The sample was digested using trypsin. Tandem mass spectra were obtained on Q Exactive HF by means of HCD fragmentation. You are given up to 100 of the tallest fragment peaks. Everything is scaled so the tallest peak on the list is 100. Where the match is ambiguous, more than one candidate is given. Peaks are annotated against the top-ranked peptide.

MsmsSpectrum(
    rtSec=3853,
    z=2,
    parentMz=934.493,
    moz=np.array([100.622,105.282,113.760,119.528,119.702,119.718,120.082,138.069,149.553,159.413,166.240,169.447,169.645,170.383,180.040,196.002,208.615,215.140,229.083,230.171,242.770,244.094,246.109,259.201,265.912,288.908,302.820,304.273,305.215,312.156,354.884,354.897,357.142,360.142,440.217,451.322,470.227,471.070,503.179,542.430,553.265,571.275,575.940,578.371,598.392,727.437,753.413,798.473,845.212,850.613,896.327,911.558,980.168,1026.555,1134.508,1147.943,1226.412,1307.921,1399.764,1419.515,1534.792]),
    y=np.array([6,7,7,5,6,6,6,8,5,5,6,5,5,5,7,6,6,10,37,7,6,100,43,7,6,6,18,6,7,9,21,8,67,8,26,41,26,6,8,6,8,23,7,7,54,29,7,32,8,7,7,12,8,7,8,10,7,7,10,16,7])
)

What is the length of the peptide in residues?
The peptide is 13 residues long.

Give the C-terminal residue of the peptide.
Lysine, K.

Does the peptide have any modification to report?
Yes. Mods: acetylation on the N-terminus and a TMTpro tag on K13.

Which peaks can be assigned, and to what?
y1 +K[TMTpro] = 451.322, y2 +F = 598.392, y3 +E = 727.437, y4 +A = 798.473, y5 +I = 911.558, b2 +[Acetyl]-AD = 229.083, b3 +Q = 357.142, b4 +L = 470.227, b5 +T = 571.275, b5-H2O = 553.265, TEE internal = 360.142, imm. F = 120.082, whole tag = 305.215

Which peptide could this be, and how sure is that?
[Acetyl]-ADQLTEEQIAEFK[TMTpro] (confident, 99%)